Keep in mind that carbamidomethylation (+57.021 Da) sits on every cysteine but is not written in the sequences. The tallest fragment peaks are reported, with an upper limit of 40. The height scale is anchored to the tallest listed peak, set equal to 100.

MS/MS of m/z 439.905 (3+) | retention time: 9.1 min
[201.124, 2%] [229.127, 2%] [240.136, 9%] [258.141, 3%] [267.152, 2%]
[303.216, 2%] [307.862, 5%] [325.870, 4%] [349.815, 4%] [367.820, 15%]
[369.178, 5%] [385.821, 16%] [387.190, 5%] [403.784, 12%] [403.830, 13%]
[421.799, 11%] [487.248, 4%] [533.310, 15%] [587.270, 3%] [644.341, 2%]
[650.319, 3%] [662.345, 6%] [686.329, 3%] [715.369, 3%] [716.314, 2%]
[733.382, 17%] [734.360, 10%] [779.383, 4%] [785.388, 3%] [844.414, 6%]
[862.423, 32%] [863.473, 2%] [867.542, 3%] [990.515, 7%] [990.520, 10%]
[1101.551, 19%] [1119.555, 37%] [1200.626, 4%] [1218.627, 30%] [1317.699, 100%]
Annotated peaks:
  303.22 y2+
  533.31 y4+
  267.15 y4++
  662.35 y5+
  733.38 y6+
  862.42 y7+
  990.52 y8+
  1119.56 y9+
  1218.63 y10+
  644.34 y5-H2O+
  715.37 y6-H2O+
  844.41 y7-H2O+
  487.25 y8-NH3++
  1101.55 y9-H2O+
  1200.63 y10-H2O+
  1317.70 prec+
  369.18 internal EKE-H2O
  387.19 internal EKE
Top hit: VVEKEAETERK, 99%
PTMs: none; Formula: C55H96N16O21; Monoisotopic mass: 1316.6936 Da; Bond coverage: 8 of 10; Precursor neutral mass: 1316.693 Da; Residues the ladder does not order: T8-E9, R10-K11

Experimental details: The material is from Oncorhynchus mykiss. Conditions of this sample: material: posterior intestinal mucosa; treatment: Yersinia ruckeri biotype 2 (A7959-11) bath exposure; time: 3 days post exposure; extract: FASP tryptic digest. Digestion enzyme: trypsin. The mass spectrometer was TripleTOF 5600.